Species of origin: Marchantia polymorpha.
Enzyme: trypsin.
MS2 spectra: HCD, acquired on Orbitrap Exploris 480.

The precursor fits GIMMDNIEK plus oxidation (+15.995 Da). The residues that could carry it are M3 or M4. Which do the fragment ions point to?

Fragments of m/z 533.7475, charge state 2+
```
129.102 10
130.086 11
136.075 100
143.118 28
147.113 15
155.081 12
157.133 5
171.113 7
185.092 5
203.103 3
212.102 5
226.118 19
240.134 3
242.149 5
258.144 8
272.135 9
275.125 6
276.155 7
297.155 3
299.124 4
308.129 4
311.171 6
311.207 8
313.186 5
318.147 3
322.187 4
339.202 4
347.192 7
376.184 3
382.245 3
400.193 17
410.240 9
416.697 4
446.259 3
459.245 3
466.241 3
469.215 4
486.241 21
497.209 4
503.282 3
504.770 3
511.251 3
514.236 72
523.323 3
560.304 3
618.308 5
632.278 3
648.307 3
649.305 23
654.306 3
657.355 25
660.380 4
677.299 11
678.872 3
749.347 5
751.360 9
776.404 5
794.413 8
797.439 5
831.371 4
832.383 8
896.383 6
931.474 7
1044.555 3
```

M3 fits b3 at 318.147 and y6 at 749.347; the alternative, M4, fails to. GIM[Oxidation]MDNIEK, with M3 as the site.

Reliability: 0.99
Matched peaks: 129.10 = y1-H2O | 130.09 = y1-NH3 | 143.12 = a2 | 147.11 = y1 | 171.11 = b2 | 258.14 = y2-H2O | 276.16 = y2 | 318.15 = b3 | 503.28 = y4 | 618.31 = y5 | 749.35 = y6 | 832.38 = y7-CH4SO | 896.38 = y7
Another precursor seems to contribute: RDQNYPGAIAIHHPNVAEK, 4+, precursor 533.27. Ions: 272.14 = b2 | 347.19 = y3 | 400.19 = b3 | 446.26 = y4 | 514.24 = b4 | 560.30 = y5 | 657.36 = y6 | 677.30 = b5 | 794.41 = y7 | 831.37 = b7 | 931.47 = y8 | 1044.56 = y9